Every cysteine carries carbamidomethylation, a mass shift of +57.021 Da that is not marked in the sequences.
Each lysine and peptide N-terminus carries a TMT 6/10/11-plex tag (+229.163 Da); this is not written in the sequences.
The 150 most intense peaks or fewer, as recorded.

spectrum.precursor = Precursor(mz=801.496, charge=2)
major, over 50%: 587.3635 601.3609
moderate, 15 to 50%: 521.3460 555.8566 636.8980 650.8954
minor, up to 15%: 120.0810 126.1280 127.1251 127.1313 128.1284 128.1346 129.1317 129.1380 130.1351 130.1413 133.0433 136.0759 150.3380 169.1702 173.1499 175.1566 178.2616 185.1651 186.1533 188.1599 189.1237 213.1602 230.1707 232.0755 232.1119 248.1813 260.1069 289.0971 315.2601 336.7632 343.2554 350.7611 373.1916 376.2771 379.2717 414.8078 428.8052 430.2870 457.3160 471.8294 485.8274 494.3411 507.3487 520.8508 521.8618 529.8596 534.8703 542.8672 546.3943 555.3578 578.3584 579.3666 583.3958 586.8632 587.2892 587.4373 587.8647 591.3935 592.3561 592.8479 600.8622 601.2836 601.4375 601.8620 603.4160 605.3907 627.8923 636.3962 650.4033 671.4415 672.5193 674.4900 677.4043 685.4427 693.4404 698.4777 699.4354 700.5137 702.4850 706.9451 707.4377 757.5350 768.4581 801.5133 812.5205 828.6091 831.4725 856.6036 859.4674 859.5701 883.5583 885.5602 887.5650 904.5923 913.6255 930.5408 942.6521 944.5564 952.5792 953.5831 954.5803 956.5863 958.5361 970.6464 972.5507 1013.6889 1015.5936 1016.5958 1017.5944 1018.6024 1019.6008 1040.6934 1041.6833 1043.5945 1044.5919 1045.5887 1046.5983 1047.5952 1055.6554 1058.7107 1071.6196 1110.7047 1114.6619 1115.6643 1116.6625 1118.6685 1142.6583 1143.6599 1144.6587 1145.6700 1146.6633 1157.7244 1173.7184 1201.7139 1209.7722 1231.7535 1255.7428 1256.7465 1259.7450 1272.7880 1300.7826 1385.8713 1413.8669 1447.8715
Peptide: IKGVGGACVLVA (prob. 99%)
Modified residues: only the fixed ones | Molecular formula: C66[13C]8H130N16[15N]2O18S | Calculated monoisotopic mass: 1600.9740 Da | Order not shown by the fragments: V11-A12
Fragment assignments: 126.1280 -> reporter, 127.1251 -> reporter, 127.1313 -> reporter, 128.1284 -> reporter, 128.1346 -> reporter, 129.1317 -> reporter, 129.1380 -> reporter, 130.1351 -> reporter, 130.1413 -> reporter, 133.0433 -> imm C(cam), 185.1651 -> internal VL-CO, 189.1237 -> y2, 213.1602 -> internal VL, 230.1707 -> intact tag, 232.0755 -> internal AC, 232.1119 -> internal CV-CO, 260.1069 -> internal CV, 289.0971 -> internal GAC, 315.2601 -> a1, 343.2554 -> b1, 373.1916 -> internal CVL, 485.8274 -> b6++, 521.3460 -> b7++, 592.3561 -> b8-H2O++, 592.8479 -> b8-NH3++, 601.3609 -> b8++, 601.8620 -> b8++ 13C, 650.8954 -> b9++, 672.5193 -> a2, 700.5137 -> b2, 707.4377 -> b10++, 757.5350 -> b3, 828.6091 -> a4, 856.6036 -> b4, 913.6255 -> b5, 942.6521 -> a6, 970.6464 -> b6, 1013.6889 -> a7, 1041.6833 -> b7, 1173.7184 -> a8, 1201.7139 -> b8, 1259.7450 -> y11, 1272.7880 -> a9, 1300.7826 -> b9, 1385.8713 -> a10, 1413.8669 -> b10

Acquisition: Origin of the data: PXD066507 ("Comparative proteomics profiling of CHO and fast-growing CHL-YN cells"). Sample origin: Cricetulus griseus. Enzyme: trypsin. The instrument in this experiment was Orbitrap Fusion Lumos; ions were fragmented by HCD.